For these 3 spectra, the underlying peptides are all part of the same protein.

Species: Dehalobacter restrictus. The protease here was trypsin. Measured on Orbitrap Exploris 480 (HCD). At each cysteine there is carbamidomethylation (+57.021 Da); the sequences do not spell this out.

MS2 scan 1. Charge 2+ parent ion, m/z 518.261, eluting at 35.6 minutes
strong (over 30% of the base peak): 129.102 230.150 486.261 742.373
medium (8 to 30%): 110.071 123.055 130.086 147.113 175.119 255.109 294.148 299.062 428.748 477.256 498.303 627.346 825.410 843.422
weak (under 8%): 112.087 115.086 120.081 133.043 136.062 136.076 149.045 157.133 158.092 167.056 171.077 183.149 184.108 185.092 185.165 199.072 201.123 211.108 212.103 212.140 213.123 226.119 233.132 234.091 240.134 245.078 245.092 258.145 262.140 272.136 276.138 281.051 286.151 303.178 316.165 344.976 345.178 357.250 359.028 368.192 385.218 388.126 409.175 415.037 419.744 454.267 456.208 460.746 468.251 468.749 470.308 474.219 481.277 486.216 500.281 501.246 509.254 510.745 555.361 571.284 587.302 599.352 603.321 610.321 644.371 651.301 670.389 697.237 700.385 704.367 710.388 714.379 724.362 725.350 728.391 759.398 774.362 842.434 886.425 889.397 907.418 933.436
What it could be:
1. DRLIEDM[+15.9949]K (99%)
Labelled peaks:
Imm-R-NH3 112.09
y1-H2O+ 129.10
y1-NH3+ 130.09
y1+ 147.11
y2-CH4SO+ 230.15
b2-NH3+ 255.11
b2+ 272.14
y2-H2O+ 276.14
y2+ 294.15
y3-CH4SO+ 345.18
b3-NH3+ 368.19
b3+ 385.22
y3+ 409.18
y7-CH4SO++ 428.75
y7++ 460.75
a4+ 470.31
y4-CH4SO+ 474.22
b4-NH3+ 481.28
p-CH4SO++ 486.26
b4+ 498.30
p-H2O++ 509.25
y5-CH4SO+ 587.30
a5+ 599.35
b5-NH3+ 610.32
b5+ 627.35
y5+ 651.30
y6-CH4SO+ 700.39
a6+ 714.38
b6-H2O+ 724.36
b6-NH3+ 725.35
b6+ 742.37
b7-CH4SO+ 825.41

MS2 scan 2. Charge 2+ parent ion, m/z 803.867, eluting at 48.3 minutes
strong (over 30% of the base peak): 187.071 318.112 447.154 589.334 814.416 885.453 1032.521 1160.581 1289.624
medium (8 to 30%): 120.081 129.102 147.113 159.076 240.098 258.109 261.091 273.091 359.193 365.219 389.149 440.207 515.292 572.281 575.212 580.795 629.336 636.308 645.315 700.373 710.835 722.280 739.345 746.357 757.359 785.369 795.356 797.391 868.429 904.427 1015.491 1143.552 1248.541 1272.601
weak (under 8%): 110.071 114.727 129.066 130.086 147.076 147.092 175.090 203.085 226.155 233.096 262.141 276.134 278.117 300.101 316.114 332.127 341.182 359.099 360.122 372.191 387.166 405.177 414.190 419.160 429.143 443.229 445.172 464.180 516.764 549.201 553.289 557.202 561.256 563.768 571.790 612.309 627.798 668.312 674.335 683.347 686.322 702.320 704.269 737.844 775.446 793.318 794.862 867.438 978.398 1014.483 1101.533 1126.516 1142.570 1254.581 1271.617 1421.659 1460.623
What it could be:
1. DAMEQFANANRPDK (99%)
Labelled peaks:
Imm-F 120.08
y1-H2O+ 129.10
y1-NH3+ 130.09
y1+ 147.11
a2+ 159.08
internal AM-CO 175.09
b2+ 187.07
internal AM 203.09
internal ME-CO 233.10
internal EQ-H2O 240.10
internal EQ 258.11
internal ME 261.09
y2+ 262.14
internal QF 276.13
b3-H2O+ 300.10
b3+ 318.11
internal AME 332.13
y3-H2O+ 341.18
y3+ 359.19
internal EQF-H2O 387.17
internal MEQ 389.15
internal EQF 405.18
a4+ 419.16
b4-H2O+ 429.14
y8++ 443.23
b4+ 447.15
y4+ 515.29
y9++ 516.76
b5-H2O+ 557.20
y10-H2O++ 571.79
y10-NH3++ 572.28
b5+ 575.21
y10++ 580.80
y5-NH3+ 612.31
y5+ 629.34
y11-H2O++ 636.31
y11++ 645.32
y6-NH3+ 683.35
y6+ 700.37
y12-NH3++ 702.32
b6-H2O+ 704.27
y12++ 710.84
b6+ 722.28
y13-NH3++ 737.84
y13++ 746.36
b7+ 793.32
p-H2O++ 794.86
p-NH3++ 795.36
y7-NH3+ 797.39
y7+ 814.42
y8-H2O+ 867.44
y8-NH3+ 868.43
y8+ 885.45
b9+ 978.40
y9-NH3+ 1015.49
y9+ 1032.52
y10-H2O+ 1142.57
y10-NH3+ 1143.55
y10+ 1160.58
b11+ 1248.54
y11-H2O+ 1271.62
y11-NH3+ 1272.60
y11+ 1289.62
b13+ 1460.62

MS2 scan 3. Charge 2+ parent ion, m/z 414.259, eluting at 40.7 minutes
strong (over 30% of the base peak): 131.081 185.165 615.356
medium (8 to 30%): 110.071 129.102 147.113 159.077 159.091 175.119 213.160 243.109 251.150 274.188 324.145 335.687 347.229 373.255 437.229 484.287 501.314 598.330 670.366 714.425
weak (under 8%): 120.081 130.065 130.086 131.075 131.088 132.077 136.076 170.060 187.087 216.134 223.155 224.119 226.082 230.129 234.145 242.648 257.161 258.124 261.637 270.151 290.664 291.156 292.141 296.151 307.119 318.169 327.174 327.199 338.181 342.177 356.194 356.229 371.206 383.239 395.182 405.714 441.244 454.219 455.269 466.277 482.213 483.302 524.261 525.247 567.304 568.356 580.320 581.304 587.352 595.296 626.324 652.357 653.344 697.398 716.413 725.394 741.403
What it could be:
1. LVNQVVR (99%)
Labelled peaks:
y1+ 175.12
a2+ 185.17
b2+ 213.16
y4-NH3++ 242.65
internal NQ 243.11
y2-NH3+ 257.16
y2+ 274.19
b3+ 327.20
internal VNQ 342.18
y3-NH3+ 356.23
y3+ 373.26
internal VNQV 441.24
y4-H2O+ 483.30
y4-NH3+ 484.29
y4+ 501.31
y5-NH3+ 598.33
y5+ 615.36
y6-NH3+ 697.40
y6+ 714.43
Likely also present: SAWHLSK, 2+, precursor 414.72. Ions: y1+ 147.11, b2+ 159.08, y2+ 234.15, y3+ 347.23, b4+ 482.21, b5+ 595.30, y5+ 670.37, y6+ 741.40

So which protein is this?
GatB/YqeY domain-containing protein (GQ588_03295, A0A857DHP2).

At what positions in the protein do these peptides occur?
DRLIEDMK (5-12), DAMEQFANANRPDK (65-78), LVNQVVR (140-146).

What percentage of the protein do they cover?
29 of 151 residues; coverage 19%.